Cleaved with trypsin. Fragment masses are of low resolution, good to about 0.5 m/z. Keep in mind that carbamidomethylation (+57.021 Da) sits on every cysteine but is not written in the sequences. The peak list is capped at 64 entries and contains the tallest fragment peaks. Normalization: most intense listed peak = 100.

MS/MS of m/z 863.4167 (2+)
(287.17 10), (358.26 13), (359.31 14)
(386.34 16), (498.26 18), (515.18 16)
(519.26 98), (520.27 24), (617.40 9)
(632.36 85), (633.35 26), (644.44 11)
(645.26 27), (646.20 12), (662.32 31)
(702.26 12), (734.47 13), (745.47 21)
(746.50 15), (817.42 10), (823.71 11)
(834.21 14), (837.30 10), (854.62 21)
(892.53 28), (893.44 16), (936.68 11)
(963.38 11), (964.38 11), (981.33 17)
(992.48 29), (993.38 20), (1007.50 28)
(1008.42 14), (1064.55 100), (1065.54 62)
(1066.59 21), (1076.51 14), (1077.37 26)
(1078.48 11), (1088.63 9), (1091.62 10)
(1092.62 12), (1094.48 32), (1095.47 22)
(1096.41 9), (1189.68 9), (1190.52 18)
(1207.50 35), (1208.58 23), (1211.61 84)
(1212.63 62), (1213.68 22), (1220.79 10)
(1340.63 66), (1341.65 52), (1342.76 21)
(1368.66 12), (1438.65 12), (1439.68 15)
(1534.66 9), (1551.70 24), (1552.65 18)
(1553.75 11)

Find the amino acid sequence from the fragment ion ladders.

The precursor, m/z 863.4167 with charge state 2+, has neutral mass 1724.819 Da.

y series from the C-terminal end, starting value H2O + H+ (19.018):
y 359.31: +340.29 = a gap, not read here
y 519.26: +159.95 = C(+57.02)
y 632.36: +113.10 = L/I
y 745.47: +113.11 = L/I
y 892.53: +147.06 = F
y 1007.50: +114.97 = D
y 1064.55: +57.05 = G
y 1211.61: +147.06 = F
y 1340.63: +129.02 = E
y 1439.68: +99.05 = V
y 1553.75: +114.07 = N
Difference between MH+ and the last y ion: 172.08 = maybe A + T, or D + G; order not shown

Beginning at a proton (1.007), read the b ions from the N-terminus:
b 287.17: +286.16 = a gap, not read here
b 515.18: +228.01 = maybe D + L/I, or E + V, or M + P, or N + N; order not shown
b 662.32: +147.14 = F
b 834.21: +171.89 = maybe A + T, or D + G; order not shown
b 981.33: +147.12 = F
b 1094.48: +113.15 = L/I
b 1207.50: +113.02 = L/I
b 1438.65: +231.15 = maybe A + C(+57.02); order not shown
b 1551.70: +113.05 = L/I
MH+ minus water minus the last b ion: 156.12 = R

Joining the ladders at b 1438.65 and y 359.31: 71.13 = A

These steps get as far as {172.08}NVEFGDFLLCALR, leaving the gaps open. Mass does not tell L from I, so L stands for either.

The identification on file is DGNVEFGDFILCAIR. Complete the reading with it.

172.08 = DG (calculated 172.048)
The peptide's calculated mass is 1724.819 Da.

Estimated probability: 99%
Fragment matches: b3+ (287.17), a4+ (358.26), y3+ (359.31), b5-NH3+ (498.26), b5+ (515.18), y4+ (519.26), y4+ 13C (520.27), y5+ (632.36), y5+ 13C (633.35), b6-NH3+ (645.26), b6-NH3+ 13C (646.20), b6+ (662.32), b7-NH3+ (702.26), y6+ (745.47), b8+ (834.21), p-H2O++ (854.62), y7+ (892.53), y7+ 13C (893.44), b9-H2O+ (963.38), b9-NH3+ (964.38), b9+ (981.33), y8+ (1007.50), y8+ 13C (1008.42), y9+ (1064.55), y9+ 13C (1065.54), b10-H2O+ (1076.51), b10-NH3+ (1077.37), b10-NH3+ 13C (1078.48), b10+ (1094.48), b10+ 13C (1095.47), b11-NH3+ (1190.52), b11+ (1207.50), b11+ 13C (1208.58), y10+ (1211.61), y10+ 13C (1212.63), y11+ (1340.63), y11+ 13C (1341.65), b13+ (1438.65), y12+ (1439.68), b14-NH3+ (1534.66), b14+ (1551.70), b14+ 13C (1552.65), y13+ (1553.75)